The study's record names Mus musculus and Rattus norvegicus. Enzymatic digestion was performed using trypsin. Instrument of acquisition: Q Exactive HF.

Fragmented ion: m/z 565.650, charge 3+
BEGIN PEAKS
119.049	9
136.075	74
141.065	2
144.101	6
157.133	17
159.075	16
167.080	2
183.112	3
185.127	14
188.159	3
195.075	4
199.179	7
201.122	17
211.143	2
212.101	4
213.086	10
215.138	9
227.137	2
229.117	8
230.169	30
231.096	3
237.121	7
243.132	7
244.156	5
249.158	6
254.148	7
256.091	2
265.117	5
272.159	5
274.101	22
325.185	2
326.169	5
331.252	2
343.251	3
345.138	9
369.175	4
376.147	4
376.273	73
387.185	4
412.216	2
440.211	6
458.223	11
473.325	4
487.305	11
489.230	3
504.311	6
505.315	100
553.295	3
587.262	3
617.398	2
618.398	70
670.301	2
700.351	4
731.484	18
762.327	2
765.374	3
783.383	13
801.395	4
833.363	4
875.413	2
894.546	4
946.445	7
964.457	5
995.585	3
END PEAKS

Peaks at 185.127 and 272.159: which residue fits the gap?
Measured gap 87.032 versus residue mass 87.032: a match to serine (S).

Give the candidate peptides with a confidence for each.
LASADIETYLLEK[+229.1629] (0.99)

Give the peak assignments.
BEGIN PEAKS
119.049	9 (none)
136.075	74 (Imm-Y)
141.065	2 (AS-H2O internal)
144.101	6 (none)
157.133	17 (a2)
159.075	16 (AS internal)
167.080	2 (none)
183.112	3 (none)
185.127	14 (b2)
188.159	3 (none)
195.075	4 (none)
199.179	7 (none)
201.122	17 (DI-CO internal)
211.143	2 (none)
212.101	4 (none)
213.086	10 (ET-H2O internal)
215.138	9 (IE-CO internal)
227.137	2 (none)
229.117	8 (DI internal)
230.169	30 (tag ion)
231.096	3 (ET internal)
237.121	7 (TY-CO internal)
243.132	7 (IE internal)
244.156	5 (y2-H2O++)
249.158	6 (none)
254.148	7 (b3-H2O)
256.091	2 (SAD-H2O internal)
265.117	5 (TY internal)
272.159	5 (b3)
274.101	22 (SAD internal)
325.185	2 (b4-H2O)
326.169	5 (none)
331.252	2 (none)
343.251	3 (none)
345.138	9 (ASAD internal)
369.175	4 (none)
376.147	4 (none)
376.273	73 (y1)
387.185	4 (SADI internal)
412.216	2 (none)
440.211	6 (b5-H2O)
458.223	11 (b5)
473.325	4 (none)
487.305	11 (y2-H2O)
489.230	3 (none)
504.311	6 (none)
505.315	100 (y2)
553.295	3 (b6-H2O)
587.262	3 (none)
617.398	2 (none)
618.398	70 (y3)
670.301	2 (none)
700.351	4 (b7)
731.484	18 (y4)
762.327	2 (none)
765.374	3 (none)
783.383	13 (b8-H2O)
801.395	4 (b8)
833.363	4 (none)
875.413	2 (none)
894.546	4 (y5)
946.445	7 (b9-H2O)
964.457	5 (b9)
995.585	3 (y6)
END PEAKS

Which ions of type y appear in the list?
y1, y2, y3, y4, y5 and y6.